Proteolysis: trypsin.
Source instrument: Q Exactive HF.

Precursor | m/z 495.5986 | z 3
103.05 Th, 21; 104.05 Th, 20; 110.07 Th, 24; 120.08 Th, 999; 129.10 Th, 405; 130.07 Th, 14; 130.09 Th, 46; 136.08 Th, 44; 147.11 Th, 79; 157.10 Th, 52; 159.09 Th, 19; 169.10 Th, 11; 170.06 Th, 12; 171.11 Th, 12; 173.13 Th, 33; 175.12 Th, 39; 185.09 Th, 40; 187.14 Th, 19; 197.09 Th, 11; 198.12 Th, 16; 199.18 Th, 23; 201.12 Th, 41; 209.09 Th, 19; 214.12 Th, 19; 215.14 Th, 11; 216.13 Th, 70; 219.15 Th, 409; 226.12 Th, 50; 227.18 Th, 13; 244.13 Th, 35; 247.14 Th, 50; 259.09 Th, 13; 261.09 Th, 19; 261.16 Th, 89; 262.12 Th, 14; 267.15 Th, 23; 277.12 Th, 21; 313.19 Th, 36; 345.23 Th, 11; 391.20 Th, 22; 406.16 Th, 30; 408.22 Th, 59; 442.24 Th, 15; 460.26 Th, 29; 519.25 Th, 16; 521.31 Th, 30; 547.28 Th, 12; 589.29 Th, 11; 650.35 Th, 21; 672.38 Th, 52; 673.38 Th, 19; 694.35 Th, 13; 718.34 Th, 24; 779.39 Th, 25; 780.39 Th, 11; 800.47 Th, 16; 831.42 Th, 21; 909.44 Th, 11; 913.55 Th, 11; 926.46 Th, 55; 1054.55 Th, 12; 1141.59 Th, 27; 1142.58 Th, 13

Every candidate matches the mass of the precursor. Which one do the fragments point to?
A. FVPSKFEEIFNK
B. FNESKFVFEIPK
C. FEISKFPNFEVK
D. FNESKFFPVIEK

Answer: A, FVPSKFEEIFNK. Matched b and y ions: 10 for A, 2 for B, 2 for C and 2 for D.

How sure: 99%
Interpreted peaks:
| m/z | ion |
|---|---|
| 120.08 | imm. F |
| 129.10 | y1-H2O |
| 130.09 | y1-NH3 |
| 147.11 | y1 |
| 157.10 | internal PS-CO |
| 185.09 | internal PS |
| 198.12 | internal SK-H2O |
| 216.13 | internal SK |
| 219.15 | a2 |
| 244.13 | y2-NH3 |
| 247.14 | b2 |
| 259.09 | internal EE |
| 261.16 | y2 |
| 262.12 | internal FN |
| 277.12 | internal FE |
| 313.19 | internal PSK |
| 391.20 | y3-NH3 |
| 406.16 | internal FEE |
| 408.22 | y3 |
| 460.26 | internal PSKF |
| 519.25 | internal FEEI |
| 521.31 | y4 |
| 650.35 | y5 |
| 718.34 | internal PSKFEE |
| 779.39 | y6 |
| 909.44 | y7-NH3 |
| 926.46 | y7 |
| 1054.55 | y8 |
| 1141.59 | y9 |